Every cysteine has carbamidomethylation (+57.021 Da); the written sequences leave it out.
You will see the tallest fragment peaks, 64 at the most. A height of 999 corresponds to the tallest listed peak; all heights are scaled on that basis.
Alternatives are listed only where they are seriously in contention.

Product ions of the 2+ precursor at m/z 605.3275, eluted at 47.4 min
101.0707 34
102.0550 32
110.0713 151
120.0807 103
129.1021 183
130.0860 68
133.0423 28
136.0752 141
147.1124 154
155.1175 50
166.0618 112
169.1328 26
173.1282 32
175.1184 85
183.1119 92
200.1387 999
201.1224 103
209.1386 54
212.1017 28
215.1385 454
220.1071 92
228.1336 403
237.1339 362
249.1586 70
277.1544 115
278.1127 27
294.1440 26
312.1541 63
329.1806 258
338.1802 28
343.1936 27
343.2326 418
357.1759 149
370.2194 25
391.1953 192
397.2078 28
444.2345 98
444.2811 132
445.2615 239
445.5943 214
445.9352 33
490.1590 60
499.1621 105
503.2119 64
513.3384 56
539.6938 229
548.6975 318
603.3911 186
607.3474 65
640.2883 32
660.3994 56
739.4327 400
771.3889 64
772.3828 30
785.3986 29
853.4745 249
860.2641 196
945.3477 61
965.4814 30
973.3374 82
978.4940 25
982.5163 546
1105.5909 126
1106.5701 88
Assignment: NIENPEGIPVK
Conf.: 99%
Elemental formula: C53H88N14O18
Calculated monoisotopic mass: 1208.6401 Da
Mass error: +0.3 ppm
Explained intensity: 44%
Species: Homo sapiens
Order not fixed by the main ion series: N1-I2, P5-E6, G7-I8, P9-V10
Peak annotations:
101.0707 34 unknown
102.0550 32 imm E
110.0713 151 unknown
120.0807 103 unknown
129.1021 183 y1-H2O
130.0860 68 y1-NH3
133.0423 28 unknown
136.0752 141 unknown
147.1124 154 y1
155.1175 50 unknown
166.0618 112 unknown
169.1328 26 unknown
173.1282 32 unknown
175.1184 85 unknown
183.1119 92 unknown
200.1387 999 a2
201.1224 103 unknown
209.1386 54 unknown
212.1017 28 int. NP
215.1385 454 unknown
220.1071 92 unknown
228.1336 403 b2
237.1339 362 unknown
249.1586 70 unknown
277.1544 115 unknown
278.1127 27 unknown
294.1440 26 unknown
312.1541 63 unknown
329.1806 258 a3
338.1802 28 unknown
343.1936 27 unknown
343.2326 418 y3
357.1759 149 b3
370.2194 25 y7^2
391.1953 192 unknown
397.2078 28 int. PEGI
444.2345 98 unknown
444.2811 132 unknown
445.2615 239 unknown
445.5943 214 unknown
445.9352 33 unknown
490.1590 60 unknown
499.1621 105 unknown
503.2119 64 unknown
513.3384 56 y5
539.6938 229 unknown
548.6975 318 unknown
603.3911 186 unknown
607.3474 65 unknown
640.2883 32 unknown
660.3994 56 unknown
739.4327 400 y7
771.3889 64 unknown
772.3828 30 unknown
785.3986 29 unknown
853.4745 249 y8
860.2641 196 unknown
945.3477 61 unknown
965.4814 30 unknown
973.3374 82 unknown
978.4940 25 unknown
982.5163 546 y9
1105.5909 126 unknown
1106.5701 88 unknown

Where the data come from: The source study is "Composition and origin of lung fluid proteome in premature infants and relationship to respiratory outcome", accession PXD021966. Sample from Homo sapiens. Global proteomics of tracheal aspirate and plasma from intubated extremely premature infants with lung injury, to find the composition and origin of lung fluid proteins and candidate biomarkers of later respiratory outcome. This deposit contains tracheal aspirate and plasma runs from different infants. The sample: material: tracheal aspirate; clinical group: intubated premature infant with lung injury. Enzyme: trypsin. Acquisition details: instrument Q Exactive, fragmentation HCD.